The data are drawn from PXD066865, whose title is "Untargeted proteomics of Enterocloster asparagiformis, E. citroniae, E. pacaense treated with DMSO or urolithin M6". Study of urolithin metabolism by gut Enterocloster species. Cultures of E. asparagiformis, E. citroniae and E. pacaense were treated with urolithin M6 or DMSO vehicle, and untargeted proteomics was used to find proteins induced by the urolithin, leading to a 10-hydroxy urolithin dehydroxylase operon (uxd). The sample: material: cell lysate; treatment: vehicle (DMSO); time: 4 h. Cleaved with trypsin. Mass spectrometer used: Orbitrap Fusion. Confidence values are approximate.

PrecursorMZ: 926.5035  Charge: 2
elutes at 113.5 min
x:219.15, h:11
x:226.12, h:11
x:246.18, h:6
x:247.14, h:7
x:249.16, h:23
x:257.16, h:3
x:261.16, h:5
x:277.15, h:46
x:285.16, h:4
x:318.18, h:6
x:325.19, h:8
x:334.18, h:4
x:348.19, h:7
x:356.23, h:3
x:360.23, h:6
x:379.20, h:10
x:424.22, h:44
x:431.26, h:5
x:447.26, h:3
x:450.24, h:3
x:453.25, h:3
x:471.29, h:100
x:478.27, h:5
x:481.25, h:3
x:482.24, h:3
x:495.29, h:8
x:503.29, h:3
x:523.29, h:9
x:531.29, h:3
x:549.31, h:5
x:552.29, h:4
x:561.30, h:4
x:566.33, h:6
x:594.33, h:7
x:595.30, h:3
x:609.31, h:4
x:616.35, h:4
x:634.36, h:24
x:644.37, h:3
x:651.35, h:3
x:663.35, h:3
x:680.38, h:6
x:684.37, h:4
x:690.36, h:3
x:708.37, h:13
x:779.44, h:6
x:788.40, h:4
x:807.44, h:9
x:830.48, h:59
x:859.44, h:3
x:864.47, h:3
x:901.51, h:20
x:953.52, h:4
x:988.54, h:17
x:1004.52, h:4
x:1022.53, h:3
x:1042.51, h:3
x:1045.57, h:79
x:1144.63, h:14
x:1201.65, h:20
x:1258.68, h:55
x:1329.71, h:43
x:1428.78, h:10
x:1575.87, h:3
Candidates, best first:
1. YLFVAGGVGSAPVYPQVK - high
Modified residues: none | Molecular formula: C89H134N20O23 | Theoretical neutral mass: 1850.9931 Da | Precursor mass error: -0.3 ppm | Intensity explained: 87% | Backbone bonds with an ion: 13 of 17 | Order not shown by the fragments: Y1-L2, P12-V13, P15-Q16, V17-K18
Interpreted peaks: [(219.15, "FV-CO internal"), (226.12, "PQ internal"), (246.18, "y2"), (247.14, "FV internal"), (249.16, "a2"), (261.16, "LF internal"), (277.15, "b2"), (285.16, "VAGG internal"), (318.18, "FVA internal"), (325.19, "PQV internal"), (356.23, "y3-H2O"), (360.23, "LFV internal"), (424.22, "b3"), (431.26, "LFVA internal"), (471.29, "y4"), (523.29, "b4"), (566.33, "a5"), (594.33, "b5"), (634.36, "y5"), (651.35, "b6"), (680.38, "a7"), (684.37, "PVYPQV internal"), (690.36, "b7-H2O"), (708.37, "b7"), (779.44, "a8"), (807.44, "b8"), (830.48, "y7"), (864.47, "b9"), (901.51, "y8"), (988.54, "y9"), (1004.52, "b11-H2O"), (1022.53, "b11"), (1045.57, "y10"), (1144.63, "y11"), (1201.65, "y12"), (1258.68, "y13"), (1329.71, "y14"), (1428.78, "y15")]